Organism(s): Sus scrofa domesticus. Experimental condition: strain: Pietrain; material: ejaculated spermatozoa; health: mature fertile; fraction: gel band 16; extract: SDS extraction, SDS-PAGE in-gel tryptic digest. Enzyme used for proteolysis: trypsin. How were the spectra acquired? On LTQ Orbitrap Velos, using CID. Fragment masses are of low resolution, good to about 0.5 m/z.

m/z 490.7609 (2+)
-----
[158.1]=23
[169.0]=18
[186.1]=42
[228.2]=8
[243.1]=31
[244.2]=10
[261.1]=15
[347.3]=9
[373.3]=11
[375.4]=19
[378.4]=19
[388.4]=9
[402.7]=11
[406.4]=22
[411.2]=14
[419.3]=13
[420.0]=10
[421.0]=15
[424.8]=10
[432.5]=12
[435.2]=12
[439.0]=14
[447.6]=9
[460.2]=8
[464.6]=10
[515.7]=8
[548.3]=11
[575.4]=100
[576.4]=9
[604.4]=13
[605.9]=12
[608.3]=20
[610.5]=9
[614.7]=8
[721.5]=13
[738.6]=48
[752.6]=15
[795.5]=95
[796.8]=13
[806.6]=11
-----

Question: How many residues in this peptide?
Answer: 9 residues.

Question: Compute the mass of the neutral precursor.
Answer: Evaluating 2 × (m/z − 1.00728) gives 979.507 Da.

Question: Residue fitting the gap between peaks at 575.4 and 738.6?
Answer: Here the gap is 163.2, a match for tyrosine (Y) with its residue mass of 163.1.

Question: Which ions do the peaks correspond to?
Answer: 158.1 a2 or y1-NH3; 169.0 b2-NH3; 186.1 b2; 243.1 b3; 375.4 y3; 406.4 b4; 575.4 y5; 576.4 y5+i; 738.6 y6; 795.5 y7; 806.6 b8

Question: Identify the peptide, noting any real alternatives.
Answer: NAGYTVSLR, probability 98%

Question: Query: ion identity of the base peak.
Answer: What appears at m/z 575.4 is y5, namely the last 5 residues (TVSLR), charge 1+.

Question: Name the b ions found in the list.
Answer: b2, b3, b4 and b8.

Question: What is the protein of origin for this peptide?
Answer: Synaptojanin-2-binding protein (SYNJ2BP, A0A8D0RDC2), residues 106 to 114; the same sequence is also encoded elsewhere (other genes: 1).